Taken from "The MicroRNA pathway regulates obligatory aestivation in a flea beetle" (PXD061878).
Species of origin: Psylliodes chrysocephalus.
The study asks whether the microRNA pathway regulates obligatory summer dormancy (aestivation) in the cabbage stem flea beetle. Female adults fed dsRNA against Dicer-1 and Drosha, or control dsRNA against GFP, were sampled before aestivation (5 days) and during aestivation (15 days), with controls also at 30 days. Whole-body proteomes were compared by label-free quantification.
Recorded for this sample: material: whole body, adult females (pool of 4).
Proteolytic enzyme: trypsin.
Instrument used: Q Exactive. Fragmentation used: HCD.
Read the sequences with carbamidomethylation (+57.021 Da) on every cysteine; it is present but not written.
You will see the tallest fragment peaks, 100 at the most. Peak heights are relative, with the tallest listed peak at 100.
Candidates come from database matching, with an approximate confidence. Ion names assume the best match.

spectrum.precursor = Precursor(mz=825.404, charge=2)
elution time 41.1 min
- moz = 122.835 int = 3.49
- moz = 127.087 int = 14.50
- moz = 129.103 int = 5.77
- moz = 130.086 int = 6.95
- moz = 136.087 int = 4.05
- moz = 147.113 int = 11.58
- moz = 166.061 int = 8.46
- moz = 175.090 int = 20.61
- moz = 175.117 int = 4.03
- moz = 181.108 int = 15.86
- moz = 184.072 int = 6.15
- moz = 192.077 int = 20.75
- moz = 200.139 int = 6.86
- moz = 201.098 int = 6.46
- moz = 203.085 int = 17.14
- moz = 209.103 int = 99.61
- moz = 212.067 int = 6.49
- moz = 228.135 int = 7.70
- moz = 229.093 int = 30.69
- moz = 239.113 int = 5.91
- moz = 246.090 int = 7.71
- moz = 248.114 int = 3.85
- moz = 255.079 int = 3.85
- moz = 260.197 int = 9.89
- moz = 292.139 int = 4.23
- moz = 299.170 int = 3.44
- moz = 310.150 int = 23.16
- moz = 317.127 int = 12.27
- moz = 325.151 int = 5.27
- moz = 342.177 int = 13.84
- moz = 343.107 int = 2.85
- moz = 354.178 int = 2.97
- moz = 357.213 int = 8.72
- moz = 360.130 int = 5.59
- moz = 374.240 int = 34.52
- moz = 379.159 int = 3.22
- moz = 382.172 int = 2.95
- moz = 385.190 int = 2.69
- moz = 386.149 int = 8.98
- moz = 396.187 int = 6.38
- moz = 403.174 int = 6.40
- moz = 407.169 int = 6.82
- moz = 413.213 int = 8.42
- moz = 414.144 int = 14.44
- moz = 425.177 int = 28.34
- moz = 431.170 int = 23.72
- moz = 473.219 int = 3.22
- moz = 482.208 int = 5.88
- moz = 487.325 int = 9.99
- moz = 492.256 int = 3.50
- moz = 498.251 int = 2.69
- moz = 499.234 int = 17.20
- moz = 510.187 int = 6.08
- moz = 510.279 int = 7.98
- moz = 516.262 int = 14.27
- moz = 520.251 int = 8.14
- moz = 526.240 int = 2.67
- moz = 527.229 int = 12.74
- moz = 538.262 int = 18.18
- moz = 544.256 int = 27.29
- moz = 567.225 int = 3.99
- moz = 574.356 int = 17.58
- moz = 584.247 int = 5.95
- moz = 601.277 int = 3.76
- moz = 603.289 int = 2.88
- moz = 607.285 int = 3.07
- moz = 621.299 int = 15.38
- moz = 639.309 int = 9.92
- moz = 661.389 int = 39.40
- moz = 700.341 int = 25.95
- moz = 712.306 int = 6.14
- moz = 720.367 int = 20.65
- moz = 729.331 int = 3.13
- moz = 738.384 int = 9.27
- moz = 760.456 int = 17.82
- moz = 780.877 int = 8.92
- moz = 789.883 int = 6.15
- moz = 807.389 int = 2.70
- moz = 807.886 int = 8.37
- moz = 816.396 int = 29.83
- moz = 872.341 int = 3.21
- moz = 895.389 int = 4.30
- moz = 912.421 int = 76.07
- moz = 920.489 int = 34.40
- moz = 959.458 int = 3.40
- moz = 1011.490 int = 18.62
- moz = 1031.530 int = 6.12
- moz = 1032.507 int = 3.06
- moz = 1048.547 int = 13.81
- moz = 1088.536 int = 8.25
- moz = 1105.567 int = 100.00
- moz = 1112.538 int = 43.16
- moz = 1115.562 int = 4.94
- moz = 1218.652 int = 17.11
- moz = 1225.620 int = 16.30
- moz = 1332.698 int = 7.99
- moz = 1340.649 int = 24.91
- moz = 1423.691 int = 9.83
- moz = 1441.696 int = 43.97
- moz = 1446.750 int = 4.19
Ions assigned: b2+ (209.103); y7+ (912.421); y12+ (1441.696); y9+ (1112.538); precursor-H2O++ (816.396); b4+ (425.177); y5+ (700.341); y11+ (1340.649); b3+ (310.150); b7-H2O+ (720.367); y8+ (1011.490); b5+ (538.262); y10+ (1225.620); a2+ (181.108); b6-H2O+ (621.299); b6+ (639.309); y12-H2O+ (1423.691); b7+ (738.384); y13-H2O++ (780.877); b5-H2O+ (520.251); b4-H2O+ (407.169); y13++ (789.883); int(HT) (239.113); y7-NH3+ (895.389); b3-H2O+ (292.139); y1+ (175.117); int(TNY) (379.159); b13-H2O++ (729.331)
Likeliest peptide: AHTDITVPDFTNYR
Probability: 99%
PTMs: none
Formula: C73H108N20O24
Share of listed intensity explained: 42%
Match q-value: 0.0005
Peptide ends: one end was not made by the enzyme
Stretches of unproven order: P8-D9, F10-Y13